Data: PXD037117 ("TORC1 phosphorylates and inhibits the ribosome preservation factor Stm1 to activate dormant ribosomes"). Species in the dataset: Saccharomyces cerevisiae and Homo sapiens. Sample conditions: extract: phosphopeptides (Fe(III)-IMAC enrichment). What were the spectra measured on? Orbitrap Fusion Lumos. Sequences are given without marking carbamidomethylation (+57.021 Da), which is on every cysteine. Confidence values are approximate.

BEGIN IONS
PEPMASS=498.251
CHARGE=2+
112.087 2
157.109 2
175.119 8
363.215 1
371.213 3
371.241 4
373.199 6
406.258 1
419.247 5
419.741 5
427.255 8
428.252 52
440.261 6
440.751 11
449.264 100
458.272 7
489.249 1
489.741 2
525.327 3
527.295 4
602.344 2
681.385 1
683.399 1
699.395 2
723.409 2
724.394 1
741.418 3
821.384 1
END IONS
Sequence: RFS(+79.97)PPRR
Probability: 0.99
Close rivals: none
PTMs: phosphorylation on S3 | Intensity explained: 55% | Backbone bonds with an ion: 2 of 6 | Neutral mass: 994.487 Da
Peak labels:
175.119: y1
525.327: y4
821.384: b6
157.109: y1-H2O
741.418: y6-H3PO4
371.213: y6-H3PO4 2+
373.199: b3-H3PO4
723.409: b6-H3PO4
449.264: prec-H3PO4 2+
489.249: prec-H2O 2+
489.741: prec-NH3 2+
112.087: imm(R-NH3)